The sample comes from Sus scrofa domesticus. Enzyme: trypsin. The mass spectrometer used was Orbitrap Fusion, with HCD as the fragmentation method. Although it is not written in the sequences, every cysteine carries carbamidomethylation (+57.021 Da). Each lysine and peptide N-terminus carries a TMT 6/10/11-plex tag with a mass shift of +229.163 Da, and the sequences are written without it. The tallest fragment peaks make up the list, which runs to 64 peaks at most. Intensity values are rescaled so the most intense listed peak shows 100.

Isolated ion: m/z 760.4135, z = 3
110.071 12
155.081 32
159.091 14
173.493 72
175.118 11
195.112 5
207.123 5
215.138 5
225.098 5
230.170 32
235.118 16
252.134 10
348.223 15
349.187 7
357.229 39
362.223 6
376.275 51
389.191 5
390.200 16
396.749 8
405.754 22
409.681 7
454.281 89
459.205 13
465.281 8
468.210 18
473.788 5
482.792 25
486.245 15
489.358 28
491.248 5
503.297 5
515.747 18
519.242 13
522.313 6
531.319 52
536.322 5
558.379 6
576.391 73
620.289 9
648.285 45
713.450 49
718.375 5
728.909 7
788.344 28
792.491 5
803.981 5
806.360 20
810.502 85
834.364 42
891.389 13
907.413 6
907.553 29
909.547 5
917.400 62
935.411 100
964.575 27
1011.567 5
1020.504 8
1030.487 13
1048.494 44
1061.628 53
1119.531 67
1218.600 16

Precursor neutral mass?
With 1.00728 as the proton mass, (m/z − 1.00728) × 3 = 2278.219 Da.

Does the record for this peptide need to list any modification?
Nope.

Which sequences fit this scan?
CEEWTIAVPGPPHSLK, secure

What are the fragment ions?
- 376.28: y1 +K
- 489.36: y2 +L
- 576.39: y3 +S
- 713.45: y4 +H
- 357.23: y4^2
- 810.50: y5 +P
- 405.75: y5^2
- 907.55: y6 +P
- 454.28: y6^2
- 964.58: y7 +G
- 482.79: y7^2
- 1061.63: y8 +P
- 531.32: y8^2
- 390.20: b1 +C
- 519.24: b2 +E
- 648.29: b3 +E
- 834.36: b4 +W
- 935.41: b5 +T
- 1048.49: b6 +I
- 1119.53: b7 +A
- 1218.60: b8 +V
- 558.38: y3-18
- 348.22: y4-18^2
- 792.49: y5-18
- 396.75: y5-18^2
- 473.79: y7-18^2
- 522.31: y8-18^2
- 917.40: b5-18
- 1030.49: b6-18
- 491.25: a2
- 620.29: a3
- 907.41: a5
- 1020.50: a6
- 155.08: int(PG)
- 195.11: int(PP)
- 207.12: int(PH-28)
- 215.14: int(TI)
- 225.10: int(HS)
- 235.12: int(PH)
- 252.13: int(PGP)
- 349.19: int(PGPP)
- 389.19: int(GPPH)
- 486.25: int(PGPPH)
- 110.07: Imm-H
- 159.09: Imm-W
- 230.17: intact tag

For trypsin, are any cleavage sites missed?
No, none.